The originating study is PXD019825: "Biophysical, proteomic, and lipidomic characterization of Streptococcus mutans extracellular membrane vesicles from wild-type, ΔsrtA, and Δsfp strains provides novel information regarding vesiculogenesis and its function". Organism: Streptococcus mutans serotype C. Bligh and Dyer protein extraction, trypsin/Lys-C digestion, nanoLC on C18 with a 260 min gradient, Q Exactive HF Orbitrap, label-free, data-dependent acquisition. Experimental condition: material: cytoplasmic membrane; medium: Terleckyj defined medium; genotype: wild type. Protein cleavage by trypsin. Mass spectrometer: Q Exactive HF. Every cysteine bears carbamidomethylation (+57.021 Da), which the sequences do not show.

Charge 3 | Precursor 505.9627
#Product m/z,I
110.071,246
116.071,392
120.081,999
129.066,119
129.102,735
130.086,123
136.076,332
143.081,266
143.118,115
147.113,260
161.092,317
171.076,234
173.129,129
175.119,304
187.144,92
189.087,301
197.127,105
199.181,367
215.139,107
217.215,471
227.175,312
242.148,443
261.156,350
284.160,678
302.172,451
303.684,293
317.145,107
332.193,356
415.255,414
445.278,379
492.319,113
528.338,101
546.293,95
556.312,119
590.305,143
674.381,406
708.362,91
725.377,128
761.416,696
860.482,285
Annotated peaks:
147.113 → y1 +K
261.156 → y2 +N
332.193 → y3 +A
445.278 → y4 +L
674.381 → y6 +TQ
761.416 → y7 +S
860.482 → y8 +V
189.087 → b2 +ST
302.172 → b3 +L
415.255 → b4 +L
528.338 → b5 +L
129.102 → y1-H2O
130.086 → y1-NH3
556.312 → y5-NH3
171.076 → b2-H2O
284.160 → b3-H2O
161.092 → a2
187.144 → int. TL-CO
197.127 → int. TL-H2O
199.181 → int. LL-CO
215.139 → int. TL
227.175 → int. LL
242.148 → int. LQ
317.145 → int. STQ
Likeliest peptide: STLLLQVSTQLANK (99%)
Mods: none | Molecular formula: C66H118N18O22 | Theoretical neutral mass: 1514.8668 Da | Precursor mass error: -0.4 ppm | Matched intensity: 65% | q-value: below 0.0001 | Protein: DNA repair protein RadA (radA, A0AAX1K1T7) | Measured neutral mass: 1514.866 Da | Order not shown by the fragments: S1-T2, T9-Q10